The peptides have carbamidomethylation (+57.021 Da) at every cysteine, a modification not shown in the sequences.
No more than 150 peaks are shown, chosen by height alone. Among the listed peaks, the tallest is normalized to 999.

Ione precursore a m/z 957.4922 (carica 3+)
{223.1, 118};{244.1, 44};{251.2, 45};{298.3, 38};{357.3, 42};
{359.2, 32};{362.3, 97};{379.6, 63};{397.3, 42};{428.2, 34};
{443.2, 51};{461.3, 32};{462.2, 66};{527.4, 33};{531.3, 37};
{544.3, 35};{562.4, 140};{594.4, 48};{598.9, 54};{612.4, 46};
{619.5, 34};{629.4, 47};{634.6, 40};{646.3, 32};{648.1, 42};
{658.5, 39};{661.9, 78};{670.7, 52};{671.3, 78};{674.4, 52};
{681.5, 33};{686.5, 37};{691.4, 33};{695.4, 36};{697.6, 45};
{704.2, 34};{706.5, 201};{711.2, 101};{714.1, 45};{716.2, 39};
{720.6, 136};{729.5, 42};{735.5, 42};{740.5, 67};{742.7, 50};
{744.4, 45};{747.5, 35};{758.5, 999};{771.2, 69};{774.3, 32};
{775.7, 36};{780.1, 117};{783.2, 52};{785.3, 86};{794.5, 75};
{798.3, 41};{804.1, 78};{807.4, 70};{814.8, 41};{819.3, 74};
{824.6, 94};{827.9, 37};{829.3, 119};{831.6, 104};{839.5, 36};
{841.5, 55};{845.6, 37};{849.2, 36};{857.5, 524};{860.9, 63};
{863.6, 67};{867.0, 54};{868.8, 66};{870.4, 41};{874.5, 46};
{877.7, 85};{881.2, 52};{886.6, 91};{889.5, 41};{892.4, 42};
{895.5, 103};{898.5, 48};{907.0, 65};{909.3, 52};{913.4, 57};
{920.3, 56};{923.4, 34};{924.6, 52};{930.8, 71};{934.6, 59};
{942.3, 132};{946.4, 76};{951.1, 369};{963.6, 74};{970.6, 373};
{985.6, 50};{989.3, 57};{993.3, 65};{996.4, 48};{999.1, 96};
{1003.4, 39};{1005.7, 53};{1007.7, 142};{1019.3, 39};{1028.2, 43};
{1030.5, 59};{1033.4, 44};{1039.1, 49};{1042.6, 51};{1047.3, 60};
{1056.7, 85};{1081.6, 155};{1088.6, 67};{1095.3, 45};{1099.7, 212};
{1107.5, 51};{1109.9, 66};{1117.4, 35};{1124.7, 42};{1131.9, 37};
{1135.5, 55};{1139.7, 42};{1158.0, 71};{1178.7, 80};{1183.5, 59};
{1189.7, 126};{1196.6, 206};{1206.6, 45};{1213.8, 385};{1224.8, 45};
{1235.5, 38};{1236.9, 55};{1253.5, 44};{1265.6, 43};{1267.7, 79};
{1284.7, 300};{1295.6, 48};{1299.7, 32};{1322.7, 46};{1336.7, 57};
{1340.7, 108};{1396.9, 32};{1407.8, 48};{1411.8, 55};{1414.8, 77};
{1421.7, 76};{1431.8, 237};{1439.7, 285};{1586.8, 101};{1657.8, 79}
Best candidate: SYTKSKEAWDSGVFANEIVPVTVSQK (secure, 99%)
Mods: none
Chemical formula: C129H200N32O42
Monoisotopic mass: 2869.4498 Da
Mass error: +1.7 ppm
Matched intensity: 49%
Bonds covered: 16 of 25
Protein: acetyl-CoA C-acetyltransferase (ACAT1, A0A6J0UHU2)
Order not fixed by the main ion series: S1-Y2, T3-K6, A8-W9, S11-G12, P20-V21, S24-K26
Fragment ions:
ion	m/z
a2	223.1
b2	251.2
y3	362.3
y4	461.3
y5-H2O	544.3
y5	562.4
b6	695.4
b13^2	720.6
y7-H2O	740.5
y7	758.5
b7-NH3	807.4
b7	824.6
b15^2 or y16-H2O^2	829.3
y8	857.5
b16-H2O^2	877.7
b16^2 or y17-H2O^2	886.6
b8 or y17^2	895.5
b17-H2O^2	942.3
b17^2	951.1
y9	970.6
b18^2	1007.7
b9	1081.6
y20^2	1088.6
y10	1099.7
b10-H2O	1178.7
b10	1196.6
y11	1213.8
y12	1284.7
b12-H2O	1322.7
b12	1340.7
y13	1431.8
b13	1439.7
b14	1586.8
b15	1657.8

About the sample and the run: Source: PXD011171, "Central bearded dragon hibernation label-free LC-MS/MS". The biological material was derived from Pogona vitticeps. The digest was prepared with trypsin. The spectra were recorded on Orbitrap Fusion Lumos. Fragment m/z values are accurate only to about 0.5.